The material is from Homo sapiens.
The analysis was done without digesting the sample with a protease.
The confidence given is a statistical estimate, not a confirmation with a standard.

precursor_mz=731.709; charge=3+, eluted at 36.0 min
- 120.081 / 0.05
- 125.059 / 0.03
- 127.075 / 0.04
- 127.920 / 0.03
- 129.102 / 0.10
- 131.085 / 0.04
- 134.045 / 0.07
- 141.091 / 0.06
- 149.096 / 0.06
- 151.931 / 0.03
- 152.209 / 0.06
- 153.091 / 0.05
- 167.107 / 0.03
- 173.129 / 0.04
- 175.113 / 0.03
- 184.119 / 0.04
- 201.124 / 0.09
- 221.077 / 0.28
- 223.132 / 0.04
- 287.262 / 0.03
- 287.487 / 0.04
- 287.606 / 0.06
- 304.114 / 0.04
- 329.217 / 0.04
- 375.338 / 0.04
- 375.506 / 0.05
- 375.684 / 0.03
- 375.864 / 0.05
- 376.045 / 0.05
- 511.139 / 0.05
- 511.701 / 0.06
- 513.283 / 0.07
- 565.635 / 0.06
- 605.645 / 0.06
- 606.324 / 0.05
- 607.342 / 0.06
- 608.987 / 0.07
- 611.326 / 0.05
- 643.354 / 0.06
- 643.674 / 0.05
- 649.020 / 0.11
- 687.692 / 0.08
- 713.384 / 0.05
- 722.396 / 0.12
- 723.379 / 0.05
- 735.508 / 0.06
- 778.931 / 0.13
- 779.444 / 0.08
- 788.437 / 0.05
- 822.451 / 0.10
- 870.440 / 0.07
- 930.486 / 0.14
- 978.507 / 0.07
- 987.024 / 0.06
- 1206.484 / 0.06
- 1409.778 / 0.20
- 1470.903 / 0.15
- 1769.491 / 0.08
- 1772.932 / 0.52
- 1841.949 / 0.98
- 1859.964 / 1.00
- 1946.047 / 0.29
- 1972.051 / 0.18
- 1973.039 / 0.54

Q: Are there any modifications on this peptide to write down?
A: No reportable modification.

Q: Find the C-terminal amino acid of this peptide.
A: It is aspartate (D).

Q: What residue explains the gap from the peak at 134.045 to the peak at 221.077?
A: The residue mass of serine (S) is 87.032, which matches the gap of 87.032.

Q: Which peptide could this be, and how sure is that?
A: NRLEQTQKSKPVFSESLSD [99%]

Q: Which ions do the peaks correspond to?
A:
| m/z | ion |
|---|---|
| 134.045 | y1 |
| 221.077 | y2 |
| 513.283 | b4 |
| 870.440 | b7 |
| 607.342 | b10^2 |
| 1409.778 | b12 |
| 778.931 | b13^2 |
| 822.451 | b14^2 |
| 1772.932 | b15 |
| 1859.964 | b16 |
| 930.486 | b16^2 |
| 1973.039 | b17 |
| 987.024 | b17^2 |
| 127.075 | b2-H2O^2 |
| 1841.949 | b16-H2O |
| 978.507 | b17-NH3^2 |
| 173.129 | int. SL-CO |
| 201.124 | int. SL |
| 304.114 | int. SES |
| 120.081 | Imm-F |

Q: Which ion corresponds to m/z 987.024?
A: The signal at m/z 987.024 corresponds to b17^2, namely the first 17 residues (NRLEQTQKSKPVFSESL), charge 2+.

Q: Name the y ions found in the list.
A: y1 and y2.

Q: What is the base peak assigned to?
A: mz=1859.964; ion=b16; description=the first 16 residues (NRLEQTQKSKPVFSES), charge 1+

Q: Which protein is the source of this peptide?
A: Mitochondrial import inner membrane translocase subunit Tim8 A (TIMM8A, O60220), residues 79 to 97.